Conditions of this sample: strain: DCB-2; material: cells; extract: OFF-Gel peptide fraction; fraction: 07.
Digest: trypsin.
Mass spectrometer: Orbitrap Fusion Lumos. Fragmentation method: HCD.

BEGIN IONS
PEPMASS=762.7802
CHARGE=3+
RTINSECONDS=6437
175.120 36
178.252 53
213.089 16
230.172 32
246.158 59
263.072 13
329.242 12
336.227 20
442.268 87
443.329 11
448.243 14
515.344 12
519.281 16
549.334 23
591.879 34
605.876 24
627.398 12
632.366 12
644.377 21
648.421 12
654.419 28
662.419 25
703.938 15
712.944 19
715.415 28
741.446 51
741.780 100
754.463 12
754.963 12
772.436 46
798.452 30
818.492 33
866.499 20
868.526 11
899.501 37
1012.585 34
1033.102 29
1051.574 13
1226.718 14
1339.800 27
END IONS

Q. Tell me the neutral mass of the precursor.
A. M = (m/z − 1.00728) × 3 = 2285.319 Da.

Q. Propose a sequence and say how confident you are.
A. [TMT6plex]-ATLRPDLTILTM[Oxidation]AGVLEAR
Probability correct: 99%

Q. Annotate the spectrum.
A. 175.120: y1+; 246.158: y2+; 644.377: y6+; 715.415: y7+; 515.344: b3+; 336.227: b4++; 442.268: b6++; 549.334: b8++; 605.876: b9++; 662.419: b10++; 712.944: b11++; 798.452: y8-CH4SO+; 899.501: y9-CH4SO+; 1226.718: y12-CH4SO+; 1339.800: y13-CH4SO+; 654.419: b4-NH3+; 866.499: b6-NH3+; 703.938: b11-H2O++; 1012.585: b17-NH3++; 741.446: precursor-CH4SO+++; 213.089: internal-PD; 230.172: whole tag; 741.780: precursor-CH4SO+++ isotope

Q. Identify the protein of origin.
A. Helix-turn-helix type 11 domain protein (Dhaf_4253, B8FUI9), residues 34 to 52.

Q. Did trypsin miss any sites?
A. Count: 0.

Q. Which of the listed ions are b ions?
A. b3, b4, b6, b8, b9, b10 and b11.

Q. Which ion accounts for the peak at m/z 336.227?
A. The annotation at m/z 336.227 is b4++, which stands for the first 4 residues (ATLR), charge 2+.